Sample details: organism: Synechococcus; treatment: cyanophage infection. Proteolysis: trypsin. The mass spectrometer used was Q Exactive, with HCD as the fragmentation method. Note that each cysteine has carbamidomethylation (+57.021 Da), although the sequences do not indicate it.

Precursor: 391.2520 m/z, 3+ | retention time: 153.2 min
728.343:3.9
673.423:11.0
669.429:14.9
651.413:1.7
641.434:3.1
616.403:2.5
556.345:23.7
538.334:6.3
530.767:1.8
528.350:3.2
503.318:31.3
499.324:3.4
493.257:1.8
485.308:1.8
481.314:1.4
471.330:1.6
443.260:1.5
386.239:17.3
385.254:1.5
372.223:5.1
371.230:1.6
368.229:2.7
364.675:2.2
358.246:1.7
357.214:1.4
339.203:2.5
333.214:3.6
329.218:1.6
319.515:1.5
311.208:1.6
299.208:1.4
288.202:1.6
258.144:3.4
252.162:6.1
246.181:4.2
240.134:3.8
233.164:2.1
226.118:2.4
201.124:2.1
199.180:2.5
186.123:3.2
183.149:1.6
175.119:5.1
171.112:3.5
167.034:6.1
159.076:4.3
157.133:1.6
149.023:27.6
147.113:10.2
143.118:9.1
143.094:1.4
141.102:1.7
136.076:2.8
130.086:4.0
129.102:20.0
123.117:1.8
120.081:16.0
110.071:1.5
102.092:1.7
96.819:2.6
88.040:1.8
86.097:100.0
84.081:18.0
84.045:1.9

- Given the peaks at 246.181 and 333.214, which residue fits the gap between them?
  Measured gap 87.033 versus residue mass 87.032: a match to serine (S).

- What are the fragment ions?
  {"147.113": "y1", "246.181": "y2", "333.214": "y3", "503.318": "y5", "252.162": "y5++", "616.403": "y6", "673.423": "y7", "186.123": "b2", "386.239": "b4", "499.324": "b5", "556.345": "b6", "669.429": "b7", "129.102": "y1-H2O", "130.086": "y1-NH3", "372.223": "y4-H2O", "485.308": "y5-H2O", "368.229": "b4-H2O", "481.314": "b5-H2O", "538.334": "b6-H2O", "651.413": "b7-H2O", "358.246": "a4", "471.330": "a5", "528.350": "a6", "641.434": "a7", "143.118": "internal LG-CO", "171.112": "internal LG", "201.124": "internal SL", "240.134": "internal GSL-H2O", "258.144": "internal GSL", "357.214": "internal IGSV", "371.230": "internal GSLL", "84.081": "immonium K-NH3", "86.097": "immonium L/I"}

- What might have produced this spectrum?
  KGSLLGIIGSVK
How sure: very high, 99%